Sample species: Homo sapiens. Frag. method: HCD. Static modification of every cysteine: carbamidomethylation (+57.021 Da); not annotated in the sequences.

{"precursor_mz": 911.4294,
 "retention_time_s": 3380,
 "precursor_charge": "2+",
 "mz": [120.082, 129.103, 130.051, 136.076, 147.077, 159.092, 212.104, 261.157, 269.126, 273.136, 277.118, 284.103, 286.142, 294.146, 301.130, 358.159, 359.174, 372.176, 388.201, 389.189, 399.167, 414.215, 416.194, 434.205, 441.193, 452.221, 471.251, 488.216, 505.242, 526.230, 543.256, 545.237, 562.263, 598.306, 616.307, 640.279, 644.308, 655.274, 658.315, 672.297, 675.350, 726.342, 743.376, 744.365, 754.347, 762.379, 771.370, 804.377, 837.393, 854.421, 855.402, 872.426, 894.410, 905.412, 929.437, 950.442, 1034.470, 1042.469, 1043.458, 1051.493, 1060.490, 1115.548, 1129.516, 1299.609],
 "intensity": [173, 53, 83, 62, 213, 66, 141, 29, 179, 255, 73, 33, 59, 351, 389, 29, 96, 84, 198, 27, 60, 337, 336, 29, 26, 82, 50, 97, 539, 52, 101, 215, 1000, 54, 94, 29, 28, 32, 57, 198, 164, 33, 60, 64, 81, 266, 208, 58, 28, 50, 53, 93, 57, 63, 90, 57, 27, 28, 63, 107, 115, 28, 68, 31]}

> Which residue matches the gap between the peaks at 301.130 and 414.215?
Measured gap 113.085 versus residue mass 113.084: a match to leucine or isoleucine (L/I).

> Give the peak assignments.
147.08 y1, 294.15 y2, 505.24 y4, 562.26 y5, 675.35 y6, 762.38 y7, 950.44 y9, 1051.49 y10, 301.13 b2, 414.22 b3, 543.26 b4, 672.30 b5, 771.37 b6, 872.43 b7, 929.44 b8, 1060.49 b9, 130.05 y1-NH3, 277.12 y2-NH3, 488.22 y4-NH3, 545.24 y5-NH3, 658.32 y6-NH3, 744.37 y7-H2O, 1034.47 y10-NH3, 284.10 b2-NH3, 526.23 b4-NH3, 655.27 b5-NH3, 754.35 b6-NH3, 1042.47 b9-H2O, 1043.46 b9-NH3, 1299.61 b12-H2O, 273.14 a2, 644.31 a5, 743.38 a6, 212.10 internal PN, 269.13 internal GPN, 359.17 internal PNF, 372.18 internal IEE, 389.19 internal VTGM, 416.19 internal GPNF, 120.08 immonium F, 159.09 immonium W

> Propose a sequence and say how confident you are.
NWIEEVTGMSIGPNFQ
Probability: 99%

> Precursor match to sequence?
Referenced to the computed m/z of 911.4274, the error is +2.1 ppm.

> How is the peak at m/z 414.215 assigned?
m/z 414.215 is assigned as b3, that is, the first 3 residues (NWI), charge 1+.

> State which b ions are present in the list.
b2, b3, b4, b5, b6, b7, b8 and b9.

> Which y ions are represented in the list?
y1, y2, y4, y5, y6, y7, y9 and y10.